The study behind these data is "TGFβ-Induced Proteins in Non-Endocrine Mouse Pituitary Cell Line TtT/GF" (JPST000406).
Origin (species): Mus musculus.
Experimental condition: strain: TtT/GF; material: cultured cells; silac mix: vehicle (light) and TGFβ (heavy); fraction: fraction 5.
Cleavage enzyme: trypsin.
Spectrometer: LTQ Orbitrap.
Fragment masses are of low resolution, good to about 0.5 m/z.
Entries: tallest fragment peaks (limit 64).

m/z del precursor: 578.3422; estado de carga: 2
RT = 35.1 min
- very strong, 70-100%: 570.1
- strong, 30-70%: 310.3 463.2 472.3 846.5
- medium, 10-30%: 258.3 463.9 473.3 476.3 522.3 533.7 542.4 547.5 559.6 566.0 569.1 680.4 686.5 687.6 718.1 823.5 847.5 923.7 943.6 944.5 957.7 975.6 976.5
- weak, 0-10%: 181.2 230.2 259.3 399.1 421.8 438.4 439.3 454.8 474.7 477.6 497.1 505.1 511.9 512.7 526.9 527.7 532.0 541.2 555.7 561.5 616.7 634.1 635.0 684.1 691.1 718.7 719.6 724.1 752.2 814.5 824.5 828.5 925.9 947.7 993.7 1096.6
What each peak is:
m/z 181.2: y1+
m/z 310.3: y2+
m/z 439.3: y3+
m/z 686.5: y5+
m/z 814.5: y6+
m/z 943.6: y7+
m/z 472.3: y7++
m/z 846.5: b7+
m/z 975.6: b8+
m/z 463.2: y7-H2O++
m/z 828.5: b7-H2O+
m/z 947.7: a8+
m/z 847.5: b7+ iso1
m/z 944.5: y7+ iso1
m/z 976.5: b8+ iso1
Plausible peptides:
1. LVEQLK(+6.02)EER(+6.02) [0.99]
PTMs: a heavy SILAC label on K6 and a heavy SILAC label on R9
Elemental formula: C37[13C]12H86N14O17
Precursor error: +0.0 ppm
Explained intensity: 36%
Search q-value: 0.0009
Source protein: Luc7-like protein 3 (Luc7l3, Q5SUF2)
Protein positions: 161-169
Precursor neutral mass: 1154.670 Da
Order taken from the database: L1-V2, L5-K6